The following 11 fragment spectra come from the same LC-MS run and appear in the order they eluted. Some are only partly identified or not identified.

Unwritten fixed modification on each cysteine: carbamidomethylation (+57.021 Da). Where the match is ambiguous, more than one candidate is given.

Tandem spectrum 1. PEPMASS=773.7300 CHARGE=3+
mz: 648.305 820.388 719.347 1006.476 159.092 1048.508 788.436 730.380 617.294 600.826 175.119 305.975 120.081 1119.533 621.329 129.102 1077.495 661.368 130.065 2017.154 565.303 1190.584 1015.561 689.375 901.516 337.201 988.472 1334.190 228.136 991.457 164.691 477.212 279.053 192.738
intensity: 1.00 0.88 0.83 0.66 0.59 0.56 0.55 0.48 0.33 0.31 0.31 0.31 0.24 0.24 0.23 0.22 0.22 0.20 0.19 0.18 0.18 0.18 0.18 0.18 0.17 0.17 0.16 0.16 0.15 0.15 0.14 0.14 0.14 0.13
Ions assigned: {"175.119": "y1 +R", "617.294": "y5", "730.380": "y6 +I", "1048.508": "y9 +GNF", "1119.533": "y10 +A", "1190.584": "y11 +A", "228.136": "b3 +VAG", "689.375": "b7", "788.436": "b8 +V", "901.516": "b9 +I", "1015.561": "b10 +N", "565.303": "b11++ +N", "600.826": "b12++ +A", "120.081": "F immonium"}
Peptide call: VAGHPNIVINNAAGNFIS(fo)PTER, probability 0.50; alternatively VAGHPNIVINNAAGNFISPT(fo)ER, probability 0.35; alternatively something else, probability 0.15

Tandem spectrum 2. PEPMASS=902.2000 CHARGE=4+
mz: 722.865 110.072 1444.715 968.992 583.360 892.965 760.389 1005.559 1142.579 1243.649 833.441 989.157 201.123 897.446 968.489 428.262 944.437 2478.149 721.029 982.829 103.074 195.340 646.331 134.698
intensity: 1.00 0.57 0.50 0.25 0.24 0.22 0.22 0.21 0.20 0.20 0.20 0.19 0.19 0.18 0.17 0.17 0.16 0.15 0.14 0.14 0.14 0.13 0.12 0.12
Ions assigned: {"428.262": "y4", "833.441": "y7 +LYE", "1444.715": "y13", "722.865": "y13++", "201.123": "b2 +VT", "897.446": "b17++", "968.489": "b19++ +AA", "110.072": "H immonium", "968.992": "b19++ isotope"}
Peptide call: VTMATHPDGFRLEGPLAAAHSPGPCTVLYEGPVR selected as M+2, probability 0.60; alternatively something else, probability 0.40

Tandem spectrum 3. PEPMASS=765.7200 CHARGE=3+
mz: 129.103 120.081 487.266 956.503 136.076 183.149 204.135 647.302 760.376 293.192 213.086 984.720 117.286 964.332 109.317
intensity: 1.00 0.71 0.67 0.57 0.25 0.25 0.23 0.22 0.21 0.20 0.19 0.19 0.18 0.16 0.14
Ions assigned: {"204.135": "y2 +GK", "487.266": "y4 +PW", "647.302": "y5 +C", "760.376": "y6 +L", "956.503": "y8 +PV", "129.103": "y1-H2O", "120.081": "F immonium", "136.076": "Y immonium"}
Peptide call: YKSVSAFAPICNPVLCPWGK selected as M+1, probability 0.80; alternatively YKSVSAFAPICN(deam)PVLCPWGK, probability 0.10

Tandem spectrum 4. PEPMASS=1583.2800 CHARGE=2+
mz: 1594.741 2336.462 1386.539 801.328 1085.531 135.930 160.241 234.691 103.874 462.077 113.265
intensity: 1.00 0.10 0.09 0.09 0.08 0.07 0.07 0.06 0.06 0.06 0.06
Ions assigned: {"1085.531": "y10", "1594.741": "y15", "801.328": "b8"}
Peptide call: SPEEGAETPVYLALLPPDAEGPHGQFVSEK selected as M+1, probability 0.60; alternatively something else, probability 0.40

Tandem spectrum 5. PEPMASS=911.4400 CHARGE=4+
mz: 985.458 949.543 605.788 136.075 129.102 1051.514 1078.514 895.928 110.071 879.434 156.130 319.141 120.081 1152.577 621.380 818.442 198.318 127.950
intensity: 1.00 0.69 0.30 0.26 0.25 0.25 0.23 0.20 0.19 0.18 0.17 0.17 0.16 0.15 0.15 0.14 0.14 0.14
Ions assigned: {"605.788": "y9++", "879.434": "y14++", "985.458": "y16++ +PD", "129.102": "a2", "110.071": "H immonium", "120.081": "F immonium", "136.075": "Y immonium"}
Peptide call: GVTACHVALAAYLCGKPDVAVYDGSWSEWFRR selected as M+1, probability 0.60; alternatively something else, probability 0.40

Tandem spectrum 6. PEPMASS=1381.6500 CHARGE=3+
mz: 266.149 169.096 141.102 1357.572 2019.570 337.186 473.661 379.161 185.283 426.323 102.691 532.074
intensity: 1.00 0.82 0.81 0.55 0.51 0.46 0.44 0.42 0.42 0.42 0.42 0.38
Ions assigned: {"169.096": "b2 +AP", "266.149": "b3 +P", "337.186": "b4 +A", "141.102": "a2", "379.161": "int(SYQ)"}
Peptide call: APPAPGPASGGSGEVDELFDVKNAFYIGSYQQCINEAQR selected as M+3, probability 0.10; alternatively APPAPGPASGGSGEVDELFDVKN(deam)AFYIGSYQQCINEAQR selected as M+2, probability 0.10; alternatively APPAPGPASGGSGEVDELFDVKNAFYIGSYQQCIN(deam)EAQR selected as M+2, probability 0.10; alternatively something else, probability 0.70

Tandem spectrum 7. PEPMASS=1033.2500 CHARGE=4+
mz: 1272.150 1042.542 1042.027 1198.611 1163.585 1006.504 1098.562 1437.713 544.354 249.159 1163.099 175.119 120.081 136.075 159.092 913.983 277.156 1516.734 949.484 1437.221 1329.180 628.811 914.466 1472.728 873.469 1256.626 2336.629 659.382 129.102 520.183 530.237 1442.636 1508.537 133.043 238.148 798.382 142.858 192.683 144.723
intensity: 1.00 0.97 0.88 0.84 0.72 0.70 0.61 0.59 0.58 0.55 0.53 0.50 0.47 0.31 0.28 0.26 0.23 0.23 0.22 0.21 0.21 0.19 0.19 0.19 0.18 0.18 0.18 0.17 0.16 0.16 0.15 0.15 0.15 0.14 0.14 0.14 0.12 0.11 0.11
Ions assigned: {"175.119": "y1 +R", "544.354": "y4 +QLK", "659.382": "y5 +D", "873.469": "y7 +VD", "1256.626": "y11", "628.811": "y11++", "913.983": "y16++", "949.484": "y17++ +A", "1006.504": "y18++ +N", "1042.027": "y19++ +A", "1098.562": "y20++ +L", "1163.099": "y21++ +E", "1198.611": "y22++ +A", "1272.150": "y23++ +F", "1437.221": "y26++ +GCI", "1472.728": "y27++ +A", "277.156": "b2 +LY", "249.159": "a2", "520.183": "int(DMWS)", "120.081": "F immonium", "133.043": "C(cam) immonium", "136.075": "Y immonium", "159.092": "W immonium", "1437.713": "y26++ isotope"}
Peptide call: LYSTSIDMWSAGCIFAELANAGRPLFPGNDVDDQLKR selected as M+2, probability 0.90

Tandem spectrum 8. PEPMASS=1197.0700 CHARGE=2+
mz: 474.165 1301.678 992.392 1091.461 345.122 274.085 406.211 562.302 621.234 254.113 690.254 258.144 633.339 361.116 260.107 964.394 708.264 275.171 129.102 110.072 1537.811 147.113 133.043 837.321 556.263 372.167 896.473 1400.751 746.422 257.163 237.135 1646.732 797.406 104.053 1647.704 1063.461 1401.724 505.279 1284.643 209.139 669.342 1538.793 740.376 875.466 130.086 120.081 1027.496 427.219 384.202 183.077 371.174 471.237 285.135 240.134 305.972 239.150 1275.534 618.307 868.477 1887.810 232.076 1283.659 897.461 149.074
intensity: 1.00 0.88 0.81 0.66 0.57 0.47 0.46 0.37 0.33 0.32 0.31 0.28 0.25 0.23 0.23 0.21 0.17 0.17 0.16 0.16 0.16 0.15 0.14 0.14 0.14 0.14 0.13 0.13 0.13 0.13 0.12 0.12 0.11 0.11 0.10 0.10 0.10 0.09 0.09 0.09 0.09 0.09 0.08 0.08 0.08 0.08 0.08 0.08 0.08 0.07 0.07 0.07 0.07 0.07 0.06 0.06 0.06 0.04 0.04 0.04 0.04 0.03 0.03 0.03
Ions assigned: {"147.113": "y1 +K", "275.171": "y2 +Q", "406.211": "y3 +M", "505.279": "y4 +V", "562.302": "y5 +G", "633.339": "y6 +A", "746.422": "y7 +L", "875.466": "y8 +E", "1301.678": "y12", "1400.751": "y13 +V", "1537.811": "y14 +H", "1647.704": "b14", "129.102": "y1-H2O", "130.086": "y1-NH3", "257.163": "y2-H2O", "258.144": "y2-NH3", "1283.659": "y12-H2O", "1284.643": "y12-NH3", "361.116": "int(CAE)", "372.167": "int(SFH)", "384.202": "int(FHV)", "427.219": "int(PSLE)", "471.237": "int(SFHV)", "556.263": "int(PSLEE)", "669.342": "int(PSLEEL)", "104.053": "M immonium", "110.072": "H immonium", "120.081": "F immonium", "133.043": "C(cam) immonium"}
Peptide call: (carb)-ACAEFSFHVPSLEELAGVMQK, probability 0.60; alternatively something else, probability 0.40

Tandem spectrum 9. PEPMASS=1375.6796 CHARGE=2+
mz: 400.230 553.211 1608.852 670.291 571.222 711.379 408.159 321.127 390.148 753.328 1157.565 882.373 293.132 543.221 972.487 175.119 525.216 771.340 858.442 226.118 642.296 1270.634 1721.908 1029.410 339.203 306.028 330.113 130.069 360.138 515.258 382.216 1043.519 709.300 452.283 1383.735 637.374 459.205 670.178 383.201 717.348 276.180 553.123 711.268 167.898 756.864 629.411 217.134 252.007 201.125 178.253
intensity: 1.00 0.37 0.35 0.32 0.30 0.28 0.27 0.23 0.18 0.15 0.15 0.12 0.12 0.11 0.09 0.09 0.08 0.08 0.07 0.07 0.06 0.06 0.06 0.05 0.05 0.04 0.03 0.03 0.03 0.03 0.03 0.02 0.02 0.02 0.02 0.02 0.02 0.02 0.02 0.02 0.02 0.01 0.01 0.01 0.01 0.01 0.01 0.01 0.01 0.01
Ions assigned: {"175.119": "y1 +R", "400.230": "y3 +PQ", "515.258": "y4 +D", "711.379": "y6 +PV", "858.442": "y7 +F", "972.487": "y8 +N", "1043.519": "y9 +A", "1157.565": "y10 +N", "1383.735": "y12 +LI", "1608.852": "y14 +PQ", "321.127": "b2 +(+26)-MY", "408.159": "b3 +S", "571.222": "b4 +Y", "670.291": "b5 +V", "771.340": "b6 +T", "1029.410": "b8 +EE", "382.216": "y3-H2O", "383.201": "y3-NH3", "390.148": "b3-H2O", "553.211": "b4-H2O", "753.328": "b6-H2O", "882.373": "b7-H2O", "130.069": "a1", "293.132": "a2", "642.296": "a5", "226.118": "int(PQ)", "339.203": "int(LPQ)", "360.138": "int(TEE)", "452.283": "int(LPQL)", "459.205": "int(VTEE)"}
Peptide call: (+26)-MYSYVTEELPQLINANFPVDPQR, probability 0.90

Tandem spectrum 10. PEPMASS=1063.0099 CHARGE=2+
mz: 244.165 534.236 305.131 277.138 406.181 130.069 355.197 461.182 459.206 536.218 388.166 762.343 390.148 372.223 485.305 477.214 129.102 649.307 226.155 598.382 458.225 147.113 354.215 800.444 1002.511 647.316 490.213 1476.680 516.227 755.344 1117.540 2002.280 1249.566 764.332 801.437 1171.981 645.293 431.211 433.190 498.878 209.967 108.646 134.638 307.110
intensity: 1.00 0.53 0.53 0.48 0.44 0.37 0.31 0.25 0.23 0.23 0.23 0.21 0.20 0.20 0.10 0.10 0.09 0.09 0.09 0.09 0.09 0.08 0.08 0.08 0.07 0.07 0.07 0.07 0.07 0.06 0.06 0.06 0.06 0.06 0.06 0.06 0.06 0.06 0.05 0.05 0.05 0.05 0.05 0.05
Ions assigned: {"147.113": "y1 +K", "244.165": "y2 +P", "372.223": "y3 +Q", "485.305": "y4 +L", "598.382": "y5 +I", "800.444": "y7 +SD", "1002.511": "y9 +MA", "1117.540": "y10 +D", "1476.680": "y13 +DLM", "307.110": "b2 +(fo)-MF", "536.218": "b5 +TAG", "649.307": "b6 +I", "764.332": "b7 +D", "129.102": "y1-H2O", "226.155": "y2-H2O", "354.215": "y3-H2O", "355.197": "y3-NH3", "390.148": "b3-H2O", "461.182": "b4-H2O"}
Peptide call: (fo)-MFTAGIDLMDMASDILQPK, probability 0.80; alternatively something else, probability 0.20

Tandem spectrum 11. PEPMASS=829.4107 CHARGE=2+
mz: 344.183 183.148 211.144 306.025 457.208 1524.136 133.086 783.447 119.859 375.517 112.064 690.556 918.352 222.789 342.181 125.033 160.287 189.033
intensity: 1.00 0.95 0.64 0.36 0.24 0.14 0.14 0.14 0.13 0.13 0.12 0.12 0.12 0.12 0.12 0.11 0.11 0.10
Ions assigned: {"344.183": "y3 +PID", "342.181": "b2 +(ac)-LW", "457.208": "b3 +D", "918.352": "b7"}
Peptide call: (ac)-LWDVSCDLLGLPID, probability 0.35; alternatively something else, probability 0.65

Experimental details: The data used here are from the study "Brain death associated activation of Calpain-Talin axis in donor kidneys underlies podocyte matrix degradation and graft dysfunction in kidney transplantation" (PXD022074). Taxonomy: Homo sapiens. Conditions of this sample: run type: fraction series; material: kidney cortex biopsy, pooled; fraction: gel slice 17. The protease here was trypsin. Spectra were acquired on Q Exactive HF.